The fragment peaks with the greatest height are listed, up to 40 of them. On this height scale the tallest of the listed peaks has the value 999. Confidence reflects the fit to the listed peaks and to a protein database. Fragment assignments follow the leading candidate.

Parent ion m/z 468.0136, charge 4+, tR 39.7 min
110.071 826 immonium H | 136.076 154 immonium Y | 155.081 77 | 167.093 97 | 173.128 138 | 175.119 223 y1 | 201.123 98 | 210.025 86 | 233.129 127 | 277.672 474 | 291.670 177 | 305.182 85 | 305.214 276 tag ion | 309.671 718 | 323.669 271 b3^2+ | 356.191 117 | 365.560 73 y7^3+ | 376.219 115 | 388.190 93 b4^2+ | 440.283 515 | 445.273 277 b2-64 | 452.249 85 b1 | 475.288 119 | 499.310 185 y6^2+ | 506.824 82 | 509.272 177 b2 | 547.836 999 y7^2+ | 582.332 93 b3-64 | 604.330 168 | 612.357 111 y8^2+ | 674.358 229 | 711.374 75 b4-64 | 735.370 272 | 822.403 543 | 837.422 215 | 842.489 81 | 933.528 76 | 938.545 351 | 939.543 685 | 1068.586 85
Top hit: [+304.2071]-M[+15.9949]GHEPGVAK[+304.2071]YR - near certain
Precursor mass error: +1.6 ppm; Matched intensity: 41%; Bonds covered: 6 of 10; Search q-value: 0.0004; Protein match: Claudin-11 (Cldn11, Q60771); Position in protein: 108-118; Observed mass: 1868.025 Da; Residues the ladder does not order: G6-Y10

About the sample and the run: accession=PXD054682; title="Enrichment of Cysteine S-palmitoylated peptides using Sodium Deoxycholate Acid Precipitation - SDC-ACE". Organisms in this study: Acyrthosiphon pisum and Mus musculus. Recorded for this sample: material: tissue membrane protein fraction (pooled TMT mix of six tissues); tmt channels: kidney, heart, brain, liver, brown adipose tissue, white adipose tissue (2 replicates each), tissue mixture; extract: SDC-ACE enriched de-palmitoylated peptides; method: TMTpro labelling, high pH RP fractionation, Orbitrap Exploris 480, HCD; fraction: high pH fraction 04. enzyme=trypsin. For these spectra the fragmentation method was HCD.